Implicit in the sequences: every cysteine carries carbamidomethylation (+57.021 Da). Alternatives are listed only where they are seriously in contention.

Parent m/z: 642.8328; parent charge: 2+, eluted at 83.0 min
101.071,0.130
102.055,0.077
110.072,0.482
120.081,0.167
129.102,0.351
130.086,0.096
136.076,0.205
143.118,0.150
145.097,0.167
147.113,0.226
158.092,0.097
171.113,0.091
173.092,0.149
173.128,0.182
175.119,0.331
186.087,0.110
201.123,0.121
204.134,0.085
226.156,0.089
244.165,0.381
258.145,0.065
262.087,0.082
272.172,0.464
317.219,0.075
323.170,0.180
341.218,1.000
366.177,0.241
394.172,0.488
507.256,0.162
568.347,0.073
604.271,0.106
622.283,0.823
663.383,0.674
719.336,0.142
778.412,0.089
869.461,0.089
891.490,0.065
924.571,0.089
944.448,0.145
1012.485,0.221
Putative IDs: {"(+27.99)-LDHLDPPQPPK": "85%", "something unlisted": "15%"}
Modifications: formylation on the N-terminus | Theoretical neutral mass: 1283.6510 Da | Precursor mass error: +0.0 ppm | From protein: Protein-cysteine N-palmitoyltransferase HHAT-like protein (Hhatl, Q9D1G3) | Protein positions: 315-325 | Species: Mus musculus | Observed mass: 1283.651 Da
Ions assigned:
101.071,0.130 imm(Q)
102.055,0.077 unknown
110.072,0.482 imm(H)
120.081,0.167 unknown
129.102,0.351 y1-H2O
130.086,0.096 y1-NH3
136.076,0.205 unknown
143.118,0.150 unknown
145.097,0.167 unknown
147.113,0.226 y1
158.092,0.097 unknown
171.113,0.091 unknown
173.092,0.149 unknown
173.128,0.182 unknown
175.119,0.331 unknown
186.087,0.110 unknown
201.123,0.121 unknown
204.134,0.085 unknown
226.156,0.089 y2-H2O
244.165,0.381 y2
258.145,0.065 unknown
262.087,0.082 unknown
272.172,0.464 unknown
317.219,0.075 unknown
323.170,0.180 internal-PPQ
341.218,1.000 y3
366.177,0.241 a3
394.172,0.488 b3
507.256,0.162 b4
568.347,0.073 unknown
604.271,0.106 b5-H2O
622.283,0.823 b5
663.383,0.674 y6
719.336,0.142 b6
778.412,0.089 y7
869.461,0.089 unknown
891.490,0.065 y8
924.571,0.089 unknown
944.448,0.145 b8
1012.485,0.221 unknown

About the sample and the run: Organism: Mus musculus. Conditions of this sample: genotype: wild type; material: skeletal muscle; extract: integral membrane fraction (carbonate-extracted); time: adult. Digested with trypsin.